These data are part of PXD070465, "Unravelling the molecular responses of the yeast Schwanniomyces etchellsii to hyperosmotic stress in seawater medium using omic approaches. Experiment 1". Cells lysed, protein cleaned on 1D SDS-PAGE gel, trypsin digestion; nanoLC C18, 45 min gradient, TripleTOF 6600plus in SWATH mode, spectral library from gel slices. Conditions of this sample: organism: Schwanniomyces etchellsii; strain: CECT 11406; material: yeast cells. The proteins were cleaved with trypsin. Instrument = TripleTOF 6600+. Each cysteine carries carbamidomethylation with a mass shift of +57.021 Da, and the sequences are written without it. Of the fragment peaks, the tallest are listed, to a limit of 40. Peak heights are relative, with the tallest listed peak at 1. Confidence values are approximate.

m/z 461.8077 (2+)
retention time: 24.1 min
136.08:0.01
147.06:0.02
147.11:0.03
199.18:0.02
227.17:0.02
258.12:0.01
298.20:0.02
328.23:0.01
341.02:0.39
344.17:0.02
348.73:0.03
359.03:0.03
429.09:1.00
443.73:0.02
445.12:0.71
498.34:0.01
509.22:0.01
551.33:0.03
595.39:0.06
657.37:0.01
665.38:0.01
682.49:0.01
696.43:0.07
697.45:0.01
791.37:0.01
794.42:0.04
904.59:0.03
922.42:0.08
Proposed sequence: ILTPPLLR [strong]
Modifications: none
Elemental formula: C44H79N11O10
Precursor mass error: -0.3 ppm
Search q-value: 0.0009
Residues whose order the peaks leave open: P5-R8
Ion assignments:
| m/z | ion |
|---|---|
| 199.18 | a2 |
| 227.17 | b2 |
| 298.20 | y5 2+ |
| 328.23 | b3 |
| 348.73 | y6 2+ |
| 498.34 | y4 |
| 595.39 | y5 |
| 696.43 | y6 |